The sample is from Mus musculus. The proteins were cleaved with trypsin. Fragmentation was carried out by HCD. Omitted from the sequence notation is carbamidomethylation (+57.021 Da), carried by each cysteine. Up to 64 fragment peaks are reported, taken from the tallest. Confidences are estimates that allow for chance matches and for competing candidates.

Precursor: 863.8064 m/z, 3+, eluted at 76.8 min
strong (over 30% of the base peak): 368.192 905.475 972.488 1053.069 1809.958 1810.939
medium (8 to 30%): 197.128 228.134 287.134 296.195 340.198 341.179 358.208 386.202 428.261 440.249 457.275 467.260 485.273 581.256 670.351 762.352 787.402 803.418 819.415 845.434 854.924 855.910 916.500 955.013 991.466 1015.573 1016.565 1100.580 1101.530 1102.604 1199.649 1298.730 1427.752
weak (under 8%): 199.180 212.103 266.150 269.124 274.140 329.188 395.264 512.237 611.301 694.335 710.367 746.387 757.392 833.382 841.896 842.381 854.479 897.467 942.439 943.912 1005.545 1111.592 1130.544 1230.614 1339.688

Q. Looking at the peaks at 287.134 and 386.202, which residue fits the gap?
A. Measured gap 99.068 versus residue mass 99.068: a match to valine (V).

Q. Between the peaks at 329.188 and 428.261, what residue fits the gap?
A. For a gap of 99.073, the match is valine (V), with residue mass 99.068.

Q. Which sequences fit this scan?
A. GTAGVVPVVPGEVEVVKGQPFDVGPR [99%]

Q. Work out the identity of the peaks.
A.
y17^2+: 905.475
y20^2+: 1053.069
y9: 972.488
b5-18: 368.192
y17: 1809.958
b6-18: 467.260
b5: 386.202
VP internal: 197.128
VVP internal: 296.195
y4: 428.261
y21^2+: 1102.604
y10: 1100.580
y18^2+: 955.013
a5: 358.208
y7: 787.402
a6: 457.275
b4: 287.134
AGV internal: 228.134
b6: 485.273
y13: 1427.752
y11: 1199.649
y3: 329.188
PGEVEV internal: 611.301
b3-18: 212.103
VVPV internal: 395.264
b4-18: 269.124
PGEVE internal: 512.237